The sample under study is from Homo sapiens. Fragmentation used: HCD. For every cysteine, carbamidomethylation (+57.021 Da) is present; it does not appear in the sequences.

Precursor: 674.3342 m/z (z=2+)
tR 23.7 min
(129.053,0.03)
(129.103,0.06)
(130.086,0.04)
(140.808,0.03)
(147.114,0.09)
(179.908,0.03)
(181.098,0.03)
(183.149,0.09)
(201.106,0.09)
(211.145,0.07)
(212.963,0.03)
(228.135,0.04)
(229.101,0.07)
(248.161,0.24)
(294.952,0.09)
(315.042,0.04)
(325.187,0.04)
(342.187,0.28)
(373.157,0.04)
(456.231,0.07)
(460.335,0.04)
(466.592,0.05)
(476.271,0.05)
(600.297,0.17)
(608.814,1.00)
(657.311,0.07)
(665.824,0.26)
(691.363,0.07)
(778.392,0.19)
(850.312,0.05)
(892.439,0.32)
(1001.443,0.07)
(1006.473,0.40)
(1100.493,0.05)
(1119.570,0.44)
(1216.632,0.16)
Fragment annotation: 147.114 -> y1 | 248.161 -> y2 | 476.271 -> y4 | 691.363 -> y6 | 778.392 -> y7 | 892.439 -> y8 | 1006.473 -> y9 | 1119.570 -> y10 | 1216.632 -> y11 | 608.814 -> y11++ | 229.101 -> b2 | 342.187 -> b3 | 456.231 -> b4 | 657.311 -> b6 | 1001.443 -> b9 | 1100.493 -> b10 | 129.103 -> y1-H2O | 130.086 -> y1-NH3 | 600.297 -> y11-NH3++ | 201.106 -> a2 | 665.824 -> p-NH3++ | 183.149 -> int. PL-CO | 211.145 -> int. PL | 228.135 -> int. LN | 325.187 -> int. PLN
Potential peptides:
1. MPLNNSSQEVTK [very strong]
PTMs: none
Chemical formula: C55H94N16O21S
Calculated monoisotopic mass: 1346.6500 Da
Intensity explained: 91%
Bond coverage: 10 of 11
Protein: Uncharacterized protein C3orf62 (C3orf62, Q6ZUJ4)
Protein positions: 162-173
Species: Homo sapiens
Measured neutral mass: 1346.654 Da
Order not fixed by the main ion series: S7-Q8